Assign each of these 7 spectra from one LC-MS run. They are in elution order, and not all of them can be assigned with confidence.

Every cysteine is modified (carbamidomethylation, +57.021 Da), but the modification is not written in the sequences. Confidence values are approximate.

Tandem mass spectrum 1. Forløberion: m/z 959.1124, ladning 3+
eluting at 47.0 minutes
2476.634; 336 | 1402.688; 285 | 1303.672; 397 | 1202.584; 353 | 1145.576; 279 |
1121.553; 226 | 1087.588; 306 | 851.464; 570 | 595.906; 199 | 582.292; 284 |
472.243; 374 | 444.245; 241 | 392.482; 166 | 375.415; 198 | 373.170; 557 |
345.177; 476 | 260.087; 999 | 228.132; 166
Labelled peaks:
- b3, 260.087
- y8, 851.464
- b4, 373.170
- a4, 345.177
- y12, 1303.672
- b5, 472.243
- y10, 1087.588
- y5, 582.292
- a5, 444.245
Top hit: SGDIVYYDWNGDSVTDHVGLVASYNK isolated at M+1
Estimated probability: 0.70
Could also be: SGDIVYYDWN[Deamidated]GDSVTDHVGLVASYNK, probability 0.20

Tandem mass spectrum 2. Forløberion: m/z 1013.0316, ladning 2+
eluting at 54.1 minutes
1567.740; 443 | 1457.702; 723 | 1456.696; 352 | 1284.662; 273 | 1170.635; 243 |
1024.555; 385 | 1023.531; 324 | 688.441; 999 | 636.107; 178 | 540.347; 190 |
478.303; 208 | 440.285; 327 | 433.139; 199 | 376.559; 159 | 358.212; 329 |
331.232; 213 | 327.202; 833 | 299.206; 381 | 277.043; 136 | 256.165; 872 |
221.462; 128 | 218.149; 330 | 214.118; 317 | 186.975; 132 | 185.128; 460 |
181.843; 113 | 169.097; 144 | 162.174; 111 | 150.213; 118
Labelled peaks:
- y6, 688.441
- b3, 256.165
- b4, 327.202
- y14 13C, 1457.702
- b2, 185.128
- y15-NH3, 1567.740
- a4, 299.206
- y14, 1456.696
- y2, 218.149
- internal PLF, 358.212
- b5, 440.285
- internal AAA, 214.118
- y12, 1284.662
- y3, 331.232
- y4, 478.303
Top hit: IAAALQGDGGFGYDPLFIAK isolated at M+1
Estimated probability: 0.99

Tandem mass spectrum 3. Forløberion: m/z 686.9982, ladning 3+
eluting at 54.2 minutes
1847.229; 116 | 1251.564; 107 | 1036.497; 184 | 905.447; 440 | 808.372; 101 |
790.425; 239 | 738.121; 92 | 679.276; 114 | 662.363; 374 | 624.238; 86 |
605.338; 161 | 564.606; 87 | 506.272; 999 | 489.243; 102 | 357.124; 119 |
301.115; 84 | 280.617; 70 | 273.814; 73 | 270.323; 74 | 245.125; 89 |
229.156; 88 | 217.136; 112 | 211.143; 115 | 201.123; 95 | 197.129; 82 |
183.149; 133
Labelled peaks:
- y4, 506.272
- y8, 905.447
- y6, 662.363
- y7, 790.425
- y9, 1036.497
- y5, 605.338
- y4-NH3, 489.243
- b7, 808.372
- y2-NH3, 245.125
- b5, 624.238
- internal DQG, 301.115
- internal VP, 197.129
Top hit: QM[Oxidation]NAYALTLMDQGVPFSR isolated at M+1
Estimated probability: 0.85
Could also be: something else, probability 0.15

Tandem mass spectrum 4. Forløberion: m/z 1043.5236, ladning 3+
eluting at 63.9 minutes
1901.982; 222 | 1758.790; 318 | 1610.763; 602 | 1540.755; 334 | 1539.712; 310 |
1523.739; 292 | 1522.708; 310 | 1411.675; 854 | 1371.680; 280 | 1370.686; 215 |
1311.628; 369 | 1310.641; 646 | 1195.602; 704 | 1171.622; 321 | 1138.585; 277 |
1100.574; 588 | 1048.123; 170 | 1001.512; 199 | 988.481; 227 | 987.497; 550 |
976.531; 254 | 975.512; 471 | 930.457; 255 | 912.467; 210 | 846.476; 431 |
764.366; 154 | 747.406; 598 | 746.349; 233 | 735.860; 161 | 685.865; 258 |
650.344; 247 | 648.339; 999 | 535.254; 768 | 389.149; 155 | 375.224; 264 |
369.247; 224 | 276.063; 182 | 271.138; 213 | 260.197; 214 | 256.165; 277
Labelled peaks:
- y5, 648.339
- y12, 1411.675
- y4, 535.254
- y10, 1195.602
- y11, 1310.641
- y14, 1610.763
- y6, 747.406
- b13, 1100.574
- b12, 987.497
- y8, 975.512
- y7, 846.476
- b14, 1171.622
- y13, 1539.712
- y13-NH3, 1522.708
- b16 13C, 1371.680
- b3, 256.165
- y9, 1138.585
- y3, 375.224
- b11, 930.457
- b4, 369.247
- b16, 1370.686
- y2, 260.197
- internal AQA, 271.138
- b11-H2O, 912.467
- internal CD, 276.063
- internal LCD, 389.149
Top hit: VGVIGAGTM[Oxidation]GAGIAQAFAQTDGYEVVLCDIK isolated at M+1
Estimated probability: 0.99

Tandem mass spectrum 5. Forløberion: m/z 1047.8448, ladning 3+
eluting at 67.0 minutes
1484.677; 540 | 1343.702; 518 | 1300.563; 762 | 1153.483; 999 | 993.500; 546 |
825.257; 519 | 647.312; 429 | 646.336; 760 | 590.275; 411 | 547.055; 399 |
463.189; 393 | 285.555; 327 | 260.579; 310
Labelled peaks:
- y11, 1153.483
- y12, 1300.563
- b6, 646.336
- y14, 1484.677
- y6, 590.275
Top hit: WFGAAIPITGIAGDQSAALFGQACFDEGAAK isolated at M+1
Estimated probability: 0.60
Could also be: something else, probability 0.40

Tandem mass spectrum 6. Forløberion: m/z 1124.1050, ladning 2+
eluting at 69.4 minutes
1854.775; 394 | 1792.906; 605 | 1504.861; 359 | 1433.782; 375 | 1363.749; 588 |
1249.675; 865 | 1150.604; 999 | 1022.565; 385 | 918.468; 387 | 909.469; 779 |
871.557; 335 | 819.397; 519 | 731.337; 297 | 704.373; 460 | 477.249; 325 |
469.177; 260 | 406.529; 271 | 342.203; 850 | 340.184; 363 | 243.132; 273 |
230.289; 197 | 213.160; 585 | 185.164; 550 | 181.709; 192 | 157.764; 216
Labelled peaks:
- y10, 1150.604
- y11, 1249.675
- b3, 342.203
- y8, 909.469
- b2, 213.160
- a2, 185.164
- y9, 1022.565
- y13, 1433.782
- y14, 1504.861
- internal LE, 243.132
Top hit: VLEIDGDAALVQLFETSQGLK isolated at M+1
Estimated probability: 0.90

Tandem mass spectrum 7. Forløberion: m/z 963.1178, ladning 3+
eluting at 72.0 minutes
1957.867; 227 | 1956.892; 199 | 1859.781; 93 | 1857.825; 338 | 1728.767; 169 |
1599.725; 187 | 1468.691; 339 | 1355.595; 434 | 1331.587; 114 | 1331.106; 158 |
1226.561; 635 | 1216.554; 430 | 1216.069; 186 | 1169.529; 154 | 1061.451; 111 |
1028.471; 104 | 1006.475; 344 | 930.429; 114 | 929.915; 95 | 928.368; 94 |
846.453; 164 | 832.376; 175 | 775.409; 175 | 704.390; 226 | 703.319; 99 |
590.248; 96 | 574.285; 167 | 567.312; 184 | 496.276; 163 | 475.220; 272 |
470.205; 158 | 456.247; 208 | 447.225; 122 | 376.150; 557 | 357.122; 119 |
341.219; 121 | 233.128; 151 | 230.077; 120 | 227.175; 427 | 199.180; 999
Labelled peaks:
- a2, 199.180
- y11, 1226.561
- internal DPY, 376.150
- y12, 1355.595
- b2, 227.175
- y9, 1006.475
- y13, 1468.691
- y16, 1857.825
- internal PYDV, 475.220
- b4, 456.247
- y17, 1956.892
- y14, 1599.725
- y5, 567.312
- y7, 775.409
- y15, 1728.767
- internal PYDVV, 574.285
- y8, 846.453
- y4, 496.276
- y10, 1169.529
- b3, 341.219
- internal ND, 230.077
- y18^2, 1028.471
Top hit: LINDPYDVVEEMLEGYCAAHASYVK isolated at M+1
Estimated probability: 0.99

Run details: Species in the dataset: Anaerostipes caccae and Pseudoramibacter alactolyticus. Recorded for this sample: material: cells; time: mid-exponential phase. Enzymatic digestion was performed using trypsin. Run on Q Exactive, fragmented with HCD.